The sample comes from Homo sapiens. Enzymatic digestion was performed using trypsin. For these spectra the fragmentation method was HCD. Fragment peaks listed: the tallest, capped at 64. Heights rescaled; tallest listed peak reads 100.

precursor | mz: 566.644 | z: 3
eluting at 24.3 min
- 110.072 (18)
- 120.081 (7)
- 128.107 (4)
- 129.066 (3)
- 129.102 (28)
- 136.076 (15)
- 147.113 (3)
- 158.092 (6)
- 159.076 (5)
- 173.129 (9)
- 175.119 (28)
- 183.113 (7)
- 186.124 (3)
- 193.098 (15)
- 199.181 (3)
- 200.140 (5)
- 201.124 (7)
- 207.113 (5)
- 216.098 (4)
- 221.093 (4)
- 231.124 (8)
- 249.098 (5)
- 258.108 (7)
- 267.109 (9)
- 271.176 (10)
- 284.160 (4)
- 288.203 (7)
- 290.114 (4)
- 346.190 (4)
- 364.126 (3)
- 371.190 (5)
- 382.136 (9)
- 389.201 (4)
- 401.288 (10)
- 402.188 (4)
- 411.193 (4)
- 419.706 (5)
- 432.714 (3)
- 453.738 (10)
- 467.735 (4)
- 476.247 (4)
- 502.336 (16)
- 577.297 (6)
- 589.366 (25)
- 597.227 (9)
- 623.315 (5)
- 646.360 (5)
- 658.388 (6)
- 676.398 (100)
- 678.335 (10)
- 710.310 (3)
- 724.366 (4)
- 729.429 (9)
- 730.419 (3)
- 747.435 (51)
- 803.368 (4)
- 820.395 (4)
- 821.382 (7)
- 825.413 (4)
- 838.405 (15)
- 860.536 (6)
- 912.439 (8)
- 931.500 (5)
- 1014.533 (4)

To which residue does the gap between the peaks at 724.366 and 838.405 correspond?
Measured gap 114.039 versus residue mass 114.043: a match to asparagine (N).

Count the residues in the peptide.
The peptide is 15 residues long.

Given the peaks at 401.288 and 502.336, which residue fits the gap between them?
That is a gap of 101.048, so it matches threonine (T) (residue mass 101.048).

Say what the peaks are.
175.119 is y1 +R; 288.203 is y2 +L; 401.288 is y3 +L; 502.336 is y4 +T; 589.366 is y5 +S; 676.398 is y6 +S; 747.435 is y7 +A; 623.315 is b5; 724.366 is b6 +T; 838.405 is b7 +N; 419.706 is b7²⁺; 476.247 is b8²⁺ +L; 158.092 is y1-NH3; 271.176 is y2-NH3; 658.388 is y6-H2O; 729.429 is y7-H2O; 820.395 is b7-H2O; 821.382 is b7-NH3; 411.193 is b7-NH3²⁺; 467.735 is b8-NH3²⁺; 159.076 is int. AS; 216.098 is int. TN; 249.098 is int. HE-H2O; 267.109 is int. HE; 364.126 is int. HED-H2O; 382.136 is int. HED; 389.201 is int. SSTL; 110.072 is Imm-H

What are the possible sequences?
LKHEDTNLASSTLLR
Assignment confidence: highly likely
Other possibilities: none

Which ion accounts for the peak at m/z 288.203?
The peak at m/z 288.203 is the ion y2, which here means the last 2 residues (LR), charge 1+.